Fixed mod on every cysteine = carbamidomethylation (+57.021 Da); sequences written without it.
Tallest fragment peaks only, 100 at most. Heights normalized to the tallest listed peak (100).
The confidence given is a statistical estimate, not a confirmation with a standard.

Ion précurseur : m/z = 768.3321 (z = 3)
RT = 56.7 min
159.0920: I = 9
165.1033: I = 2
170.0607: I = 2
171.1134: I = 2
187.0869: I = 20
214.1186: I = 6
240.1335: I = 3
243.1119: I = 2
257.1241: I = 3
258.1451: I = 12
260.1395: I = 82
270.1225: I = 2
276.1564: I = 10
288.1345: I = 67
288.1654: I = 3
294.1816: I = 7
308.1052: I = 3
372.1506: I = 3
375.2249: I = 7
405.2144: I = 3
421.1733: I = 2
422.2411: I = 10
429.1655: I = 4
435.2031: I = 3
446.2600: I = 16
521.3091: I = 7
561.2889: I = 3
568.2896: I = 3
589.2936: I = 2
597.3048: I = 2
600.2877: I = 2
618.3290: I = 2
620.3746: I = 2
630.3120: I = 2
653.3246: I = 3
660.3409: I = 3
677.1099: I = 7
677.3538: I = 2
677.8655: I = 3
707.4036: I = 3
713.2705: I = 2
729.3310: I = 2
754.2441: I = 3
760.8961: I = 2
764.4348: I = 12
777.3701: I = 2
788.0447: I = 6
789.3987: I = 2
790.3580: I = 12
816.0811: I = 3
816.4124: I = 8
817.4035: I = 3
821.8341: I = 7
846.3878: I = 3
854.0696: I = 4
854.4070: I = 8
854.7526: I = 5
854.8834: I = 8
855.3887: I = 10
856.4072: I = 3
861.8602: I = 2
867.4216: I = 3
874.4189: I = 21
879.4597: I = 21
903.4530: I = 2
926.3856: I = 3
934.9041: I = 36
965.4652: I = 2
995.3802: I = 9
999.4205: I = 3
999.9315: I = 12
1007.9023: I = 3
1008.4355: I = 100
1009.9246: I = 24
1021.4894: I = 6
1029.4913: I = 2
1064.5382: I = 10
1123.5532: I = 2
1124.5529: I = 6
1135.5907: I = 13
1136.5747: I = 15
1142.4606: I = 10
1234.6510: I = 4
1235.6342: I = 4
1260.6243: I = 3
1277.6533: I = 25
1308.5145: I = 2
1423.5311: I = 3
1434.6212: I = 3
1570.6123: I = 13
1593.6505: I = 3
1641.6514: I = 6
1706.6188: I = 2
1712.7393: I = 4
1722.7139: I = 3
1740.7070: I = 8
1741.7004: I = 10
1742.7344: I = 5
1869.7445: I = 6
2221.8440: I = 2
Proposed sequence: TWFCECNQRFPSEDAVEK
How sure: 99%
Modified residues: only the fixed ones; Matched intensity: 53%; Stretches of unproven order: T1-W2, C6-N7, S12-E13, E17-K18
Fragment annotation:
276.1564	y2
375.2249	y3
446.2600	y4
561.2889	y5
777.3701	y7
874.4189	y8
1021.4894	y9
589.2936	y10++
653.3246	y11++
790.3580	y13++
854.8834	y14++
934.9041	y15++
1008.4355	y16++
288.1345	b2
435.2031	b3
1742.7344	b13
258.1451	y2-H2O
856.4072	y8-H2O
926.3856	y15-NH3++
999.4205	y16-H2O++
999.9315	y16-NH3++
270.1225	b2-H2O
260.1395	a2
171.1134	int(AV)
308.1052	int(FC)
429.1655	int(PSED)
159.0920	imm W
855.3887	y14++ 13C

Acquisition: The biological material was derived from Homo sapiens. Conditions of this sample: strain: U2OS; treatment: hydroxyurea; time: 2 h; extract: His10-SUMO-2 conjugate purification (denaturing). Cleaved with trypsin. How were the ions fragmented? By HCD.